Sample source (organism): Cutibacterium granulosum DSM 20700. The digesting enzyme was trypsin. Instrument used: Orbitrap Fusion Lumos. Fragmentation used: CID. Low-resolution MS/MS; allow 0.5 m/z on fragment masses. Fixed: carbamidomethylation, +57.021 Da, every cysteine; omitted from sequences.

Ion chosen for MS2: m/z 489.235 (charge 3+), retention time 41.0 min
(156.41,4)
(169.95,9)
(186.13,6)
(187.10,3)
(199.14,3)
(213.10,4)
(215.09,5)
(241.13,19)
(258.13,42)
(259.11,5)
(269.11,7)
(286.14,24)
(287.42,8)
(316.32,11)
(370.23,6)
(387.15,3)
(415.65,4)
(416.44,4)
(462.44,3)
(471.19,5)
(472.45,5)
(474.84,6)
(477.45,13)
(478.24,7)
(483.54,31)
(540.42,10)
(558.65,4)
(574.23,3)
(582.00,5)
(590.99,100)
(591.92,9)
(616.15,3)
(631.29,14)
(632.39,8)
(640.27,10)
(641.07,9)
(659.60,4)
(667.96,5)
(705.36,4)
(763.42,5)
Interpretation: WVTTM[Oxidation]SLGFDHR
Conf.: very high, 99%
Next best: none
Chemical formula: C65H96N18O19S | Calculated monoisotopic mass: 1464.6820 Da | Bonds covered: 6 of 11 | Observed mass: 1464.683 Da | Residues the ladder does not order: T4-M5, S6-L7, F9-R12
Ion assignments:
(156.41,4) "unassigned"
(169.95,9) "unassigned"
(186.13,6) "unassigned"
(187.10,3) "unassigned"
(199.14,3) "unassigned"
(213.10,4) "unassigned"
(215.09,5) "unassigned"
(241.13,19) "unassigned"
(258.13,42) "a2"
(259.11,5) "unassigned"
(269.11,7) "unassigned"
(286.14,24) "b2"
(287.42,8) "unassigned"
(316.32,11) "y5^2+"
(370.23,6) "unassigned"
(387.15,3) "b3"
(415.65,4) "unassigned"
(416.44,4) "y7^2+"
(462.44,3) "unassigned"
(471.19,5) "unassigned"
(472.45,5) "unassigned"
(474.84,6) "unassigned"
(477.45,13) "unassigned"
(478.24,7) "unassigned"
(483.54,31) "precursor-18^3+"
(540.42,10) "y9^2+"
(558.65,4) "unassigned"
(574.23,3) "y4"
(582.00,5) "unassigned"
(590.99,100) "y10^2+"
(591.92,9) "unassigned"
(616.15,3) "unassigned"
(631.29,14) "y5"
(632.39,8) "unassigned"
(640.27,10) "y11^2+"
(641.07,9) "unassigned"
(659.60,4) "unassigned"
(667.96,5) "unassigned"
(705.36,4) "unassigned"
(763.42,5) "unassigned"